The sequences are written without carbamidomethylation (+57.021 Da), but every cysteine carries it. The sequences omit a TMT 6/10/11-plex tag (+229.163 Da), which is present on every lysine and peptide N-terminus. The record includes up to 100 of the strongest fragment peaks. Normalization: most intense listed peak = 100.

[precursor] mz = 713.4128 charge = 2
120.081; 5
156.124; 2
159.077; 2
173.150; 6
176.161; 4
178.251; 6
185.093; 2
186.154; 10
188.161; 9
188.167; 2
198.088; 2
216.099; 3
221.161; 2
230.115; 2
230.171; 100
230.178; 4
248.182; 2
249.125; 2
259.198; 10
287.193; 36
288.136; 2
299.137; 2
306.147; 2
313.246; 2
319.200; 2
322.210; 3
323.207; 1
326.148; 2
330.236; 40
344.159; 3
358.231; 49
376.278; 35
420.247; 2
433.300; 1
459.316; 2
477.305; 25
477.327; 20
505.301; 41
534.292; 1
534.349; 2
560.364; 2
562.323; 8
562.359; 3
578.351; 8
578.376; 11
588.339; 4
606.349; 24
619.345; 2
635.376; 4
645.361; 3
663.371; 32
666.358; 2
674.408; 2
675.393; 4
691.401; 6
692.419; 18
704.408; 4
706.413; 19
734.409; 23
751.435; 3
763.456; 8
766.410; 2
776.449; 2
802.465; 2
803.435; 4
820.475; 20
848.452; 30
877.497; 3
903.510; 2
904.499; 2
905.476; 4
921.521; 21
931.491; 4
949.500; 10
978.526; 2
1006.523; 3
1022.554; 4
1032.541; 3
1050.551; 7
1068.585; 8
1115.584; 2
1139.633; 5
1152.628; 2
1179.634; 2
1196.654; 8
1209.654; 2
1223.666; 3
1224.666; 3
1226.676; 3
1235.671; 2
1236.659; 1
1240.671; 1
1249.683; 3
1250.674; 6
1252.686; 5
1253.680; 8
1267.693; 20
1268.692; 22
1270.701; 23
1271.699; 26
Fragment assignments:
ion	m/z
immonium F	120.081
TG internal	159.077
NT-18 internal	198.088
NT internal	216.099
TGA internal	230.115
cleaved tag	230.171
FT internal	249.125
a1	259.198
b1	287.193
FTG-18 internal	288.136
FTG internal	306.147
a2	330.236
TGAN internal	344.159
b2	358.231
y1	376.278
y2-18	459.316
a3	477.305
y2	477.327
b3	505.301
y3-18	560.364
a4	578.351
y3	578.376
b4-18	588.339
b4	606.349
a5	635.376
b5-18	645.361
b5	663.371
y4-18	674.408
y4-17	675.393
y4	692.419
precursor-18^2+	704.408
a6	706.413
b6	734.409
y5	763.456
y6-18	802.465
y6	820.475
b7	848.452
y7-18	903.510
y7-17	904.499
y7	921.521
b8-18	931.491
b8	949.500
a9	1022.554
b9-18	1032.541
b9	1050.551
y9	1139.633
Peptide call: GAFTGANTTK (0.99)
Modifications: only the fixed ones
Calculated monoisotopic mass: 1424.8029 Da
Precursor error: +5.7 ppm
Bond coverage: 9 of 9
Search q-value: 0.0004
Protein match: Stage 0 sporulation protein A homolog (Dhaf_0198, B8FZI3)
Residues the ladder does not order: none

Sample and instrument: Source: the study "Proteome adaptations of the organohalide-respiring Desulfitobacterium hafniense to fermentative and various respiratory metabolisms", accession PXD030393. The biological material was derived from Desulfitobacterium hafniense DCB-2. Experimental condition: strain: DCB-2; material: cells; extract: OFF-Gel peptide fraction; fraction: 12. Proteolysis was carried out with trypsin. These are HCD spectra acquired on Orbitrap Fusion Lumos.